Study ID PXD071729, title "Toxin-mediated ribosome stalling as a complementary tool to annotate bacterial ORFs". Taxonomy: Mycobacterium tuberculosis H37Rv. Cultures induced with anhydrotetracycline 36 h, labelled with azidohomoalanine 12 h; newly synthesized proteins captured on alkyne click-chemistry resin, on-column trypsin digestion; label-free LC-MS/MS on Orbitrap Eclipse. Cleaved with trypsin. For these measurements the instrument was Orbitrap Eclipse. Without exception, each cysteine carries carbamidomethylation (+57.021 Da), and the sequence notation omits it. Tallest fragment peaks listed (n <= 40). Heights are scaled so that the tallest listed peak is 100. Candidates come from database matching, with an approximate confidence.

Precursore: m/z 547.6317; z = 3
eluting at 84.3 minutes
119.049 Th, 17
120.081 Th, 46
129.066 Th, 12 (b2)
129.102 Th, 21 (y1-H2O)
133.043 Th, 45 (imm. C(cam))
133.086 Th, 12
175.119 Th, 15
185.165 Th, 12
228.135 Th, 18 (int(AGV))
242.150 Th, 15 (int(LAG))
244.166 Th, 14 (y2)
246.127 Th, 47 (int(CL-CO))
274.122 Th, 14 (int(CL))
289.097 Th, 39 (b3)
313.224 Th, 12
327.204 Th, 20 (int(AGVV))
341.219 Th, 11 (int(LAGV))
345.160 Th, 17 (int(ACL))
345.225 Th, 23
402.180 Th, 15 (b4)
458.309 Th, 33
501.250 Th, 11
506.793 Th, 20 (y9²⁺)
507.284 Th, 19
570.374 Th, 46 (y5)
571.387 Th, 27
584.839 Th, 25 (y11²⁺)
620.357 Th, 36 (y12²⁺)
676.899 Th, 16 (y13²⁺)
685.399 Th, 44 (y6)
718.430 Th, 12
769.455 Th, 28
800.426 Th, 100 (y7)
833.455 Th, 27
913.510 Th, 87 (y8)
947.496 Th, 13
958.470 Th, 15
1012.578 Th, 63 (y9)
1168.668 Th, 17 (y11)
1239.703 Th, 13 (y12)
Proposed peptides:
* GACLAGVVIDDGLRPK (confidence 0.99)
Mods: only the fixed ones
Calculated monoisotopic mass: 1639.8716 Da
Share of listed intensity explained: 70%
Bond coverage: 10 of 15
Source protein: Probable biotin sulfoxide reductase BisC (BDS reductase) (BSO reductase) (bisC, O06817)
Neutral mass: 1639.873 Da
Further peaks fit a co-eluting peptide: FNDM(ox)ILGLR (2+, m/z 547.79): 175.119 = y1, 345.225 = y3, 458.309 = y4, 718.430 = y6, 833.455 = y7, 947.496 = y8